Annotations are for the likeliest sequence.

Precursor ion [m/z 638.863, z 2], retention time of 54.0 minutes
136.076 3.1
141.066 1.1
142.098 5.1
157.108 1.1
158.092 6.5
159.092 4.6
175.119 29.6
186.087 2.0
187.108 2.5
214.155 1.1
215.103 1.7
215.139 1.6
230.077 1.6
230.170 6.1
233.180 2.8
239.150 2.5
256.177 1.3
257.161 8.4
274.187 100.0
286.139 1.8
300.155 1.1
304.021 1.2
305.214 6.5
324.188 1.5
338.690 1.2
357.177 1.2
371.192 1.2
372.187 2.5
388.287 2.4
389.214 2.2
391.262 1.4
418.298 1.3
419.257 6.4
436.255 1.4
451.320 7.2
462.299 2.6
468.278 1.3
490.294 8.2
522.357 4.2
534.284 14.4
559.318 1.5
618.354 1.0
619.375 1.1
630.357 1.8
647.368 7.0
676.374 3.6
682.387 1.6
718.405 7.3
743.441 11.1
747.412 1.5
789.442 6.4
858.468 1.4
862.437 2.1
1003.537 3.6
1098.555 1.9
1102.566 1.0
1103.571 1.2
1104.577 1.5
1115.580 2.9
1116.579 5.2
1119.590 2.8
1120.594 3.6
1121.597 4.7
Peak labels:
- y1+, 175.119
- y2+, 274.187
- y3+, 389.214
- y5+, 559.318
- y6+, 630.357
- y7+, 743.441
- y8+, 858.468
- b1+, 419.257
- b2+, 534.284
- b3+, 647.368
- b4+, 718.405
- b5+, 789.442
- b7+, 1003.537
- y1-H2O+, 157.108
- y1-NH3+, 158.092
- y2-H2O+, 256.177
- y2-NH3+, 257.161
- y3-NH3+, 372.187
- a1+, 391.262
- a3+, 619.375
- internal-VD-CO, 187.108
- internal-VD, 215.103
- internal-AVD, 286.139
- internal-DLA, 300.155
- internal-AAVD, 357.177
- internal-DLAA, 371.192
- whole tag, 305.214
Top candidate: (tmtpro)-NDLAAVDVR
Match probability: 99%
Mods: a TMTpro tag on the N-terminus | Formula: C48[13C]7H94N14[15N]2O18 | Calculated mass: 1275.7108 Da | Share of listed intensity explained: 70% | Cleavages seen: 8 of 8

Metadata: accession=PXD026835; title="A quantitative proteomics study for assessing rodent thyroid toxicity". Sample source (organism): Rattus norvegicus. Recorded for this sample: strain: Wistar (RjHan:WI), male; material: liver; fraction: 2. Proteolysis: trypsin. Data were collected with HCD fragmentation on Q Exactive HF.